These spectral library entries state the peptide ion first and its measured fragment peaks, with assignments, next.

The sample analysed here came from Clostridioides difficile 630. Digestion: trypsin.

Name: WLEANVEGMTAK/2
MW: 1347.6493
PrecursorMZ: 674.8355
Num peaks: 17
412.187 2
483.224 1
507.260 6 y5
597.267 3 b5-NH3
618.292 4 y6-H2O
636.302 15 y6
696.337 3 b6-NH3
735.372 9 y7
832.386 4 y8-NH3
849.416 20 y8
920.452 41 y9
987.459 5
1031.485 22 y10-H2O
1049.497 100 y10
1145.497 7
1162.572 18 y11
1176.533 5
Confidence in the match: 99%

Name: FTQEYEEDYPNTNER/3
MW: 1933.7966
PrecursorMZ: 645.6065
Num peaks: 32
365.678 2 y6^2+
506.225 1 b4
519.252 3 y4
615.285 2 y5-H2O
616.269 3 y5-NH3
633.296 8 y5
651.279 1 b5-H2O
669.286 3 b5
697.436 2
712.334 11 y6-H2O
713.316 4 y6-NH3
730.347 100 y6
749.317 12
762.305 2
780.319 4 b6-H2O
798.330 4 b6
862.404 7
893.412 7 y7
961.465 3
1006.374 3
1008.427 5
1024.389 11 b8-H2O
1042.397 32 b8
1151.455 4
1187.451 7 b9-H2O
1205.461 9 b9
1761.897 3
2904.137 7
4068.359 4
4250.563 5
4551.072 6
4967.427 7
Confidence in the match: 99%